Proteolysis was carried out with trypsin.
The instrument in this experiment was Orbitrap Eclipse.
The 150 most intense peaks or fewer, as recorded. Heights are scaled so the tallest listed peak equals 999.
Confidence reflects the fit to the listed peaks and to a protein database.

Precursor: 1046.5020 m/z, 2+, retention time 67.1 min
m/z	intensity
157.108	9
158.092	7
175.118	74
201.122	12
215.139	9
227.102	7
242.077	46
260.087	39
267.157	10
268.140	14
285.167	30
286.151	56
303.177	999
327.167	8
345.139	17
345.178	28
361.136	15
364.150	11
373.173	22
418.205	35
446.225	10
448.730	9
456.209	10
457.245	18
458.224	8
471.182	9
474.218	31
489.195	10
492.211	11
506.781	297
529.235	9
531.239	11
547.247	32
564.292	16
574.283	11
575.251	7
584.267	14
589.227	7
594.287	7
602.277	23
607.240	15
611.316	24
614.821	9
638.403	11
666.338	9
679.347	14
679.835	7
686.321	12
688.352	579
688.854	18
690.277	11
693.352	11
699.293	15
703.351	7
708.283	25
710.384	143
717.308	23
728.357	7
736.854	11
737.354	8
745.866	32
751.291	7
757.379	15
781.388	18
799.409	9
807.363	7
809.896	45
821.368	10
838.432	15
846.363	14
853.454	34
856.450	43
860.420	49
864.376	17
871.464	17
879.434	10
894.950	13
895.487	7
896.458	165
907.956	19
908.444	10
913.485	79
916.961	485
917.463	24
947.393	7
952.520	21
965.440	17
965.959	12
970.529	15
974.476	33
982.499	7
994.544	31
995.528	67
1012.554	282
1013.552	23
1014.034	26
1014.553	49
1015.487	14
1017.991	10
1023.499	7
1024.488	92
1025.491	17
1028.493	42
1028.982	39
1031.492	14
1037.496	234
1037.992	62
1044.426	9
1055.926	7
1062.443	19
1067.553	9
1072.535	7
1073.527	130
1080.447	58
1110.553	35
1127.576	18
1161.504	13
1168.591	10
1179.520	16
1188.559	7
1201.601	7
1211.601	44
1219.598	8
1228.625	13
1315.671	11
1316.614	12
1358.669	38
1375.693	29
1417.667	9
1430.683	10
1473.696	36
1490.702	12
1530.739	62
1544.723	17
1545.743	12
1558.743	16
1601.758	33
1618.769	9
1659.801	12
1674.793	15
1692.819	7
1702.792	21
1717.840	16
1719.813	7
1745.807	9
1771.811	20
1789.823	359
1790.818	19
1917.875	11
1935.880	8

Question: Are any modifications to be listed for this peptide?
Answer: No reportable modification.

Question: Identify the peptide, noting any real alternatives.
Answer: GSDITGADFTDVPLREDQR
Match probability: 99%

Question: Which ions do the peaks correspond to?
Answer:
mz,ion
157.108,y1-H2O
158.092,y1-NH3
175.118,y1
215.139,IT internal
242.077,b3-H2O
260.087,b3
285.167,y2-H2O
286.151,y2-NH3
303.177,y2
345.139,TGAD internal
345.178,a4
364.150,DFT internal
373.173,b4
418.205,y3
446.225,a5
456.209,b5-H2O
474.218,b5
529.235,y4-H2O
531.239,b6
547.247,y4
564.292,y9^2+
574.283,a7
584.267,b7-H2O
602.277,b7
611.316,PLRED internal
614.821,y10^2+
679.347,y11-H2O^2+
679.835,y11-NH3^2+
686.321,y5-NH3
688.352,y11^2+
688.854,y11^2+ isotope
699.293,b8-H2O
703.351,y5
717.308,b8
736.854,y12-H2O^2+
737.354,y12-H2O^2+ isotope
745.866,y12^2+
781.388,y13^2+
799.409,y6-NH3
809.896,y14^2+
846.363,b9-H2O
860.420,y15^2+
864.376,b9
895.487,y7-H2O
896.458,y7-NH3
907.956,y16-H2O^2+
908.444,y16-NH3^2+
913.485,y7
916.961,y16^2+
917.463,y16^2+ isotope
965.959,y17-NH3^2+
974.476,y17^2+
994.544,y8-H2O
995.528,y8-NH3
1012.554,y8
1013.552,y8 isotope
1017.991,y18^2+
1037.496,prec-H2O^2+
1037.992,prec-H2O^2+ isotope
1062.443,b11-H2O
1080.447,b11
1110.553,y9-NH3
1127.576,y9
1161.504,b12-H2O
1179.520,b12
1211.601,y10-NH3
1228.625,y10
1358.669,y11-NH3
1375.693,y11
1473.696,y12-NH3
1544.723,y13-NH3
1601.758,y14-NH3
1618.769,y14
1674.793,b16
1702.792,y15-NH3
1719.813,y15
1771.811,b17-H2O
1789.823,b17
1790.818,b17 isotope
1917.875,b18

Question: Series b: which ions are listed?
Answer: b3, b4, b5, b6, b7, b8, b9, b11, b12, b16, b17 and b18.

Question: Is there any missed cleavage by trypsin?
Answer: It contains 1, located after R15.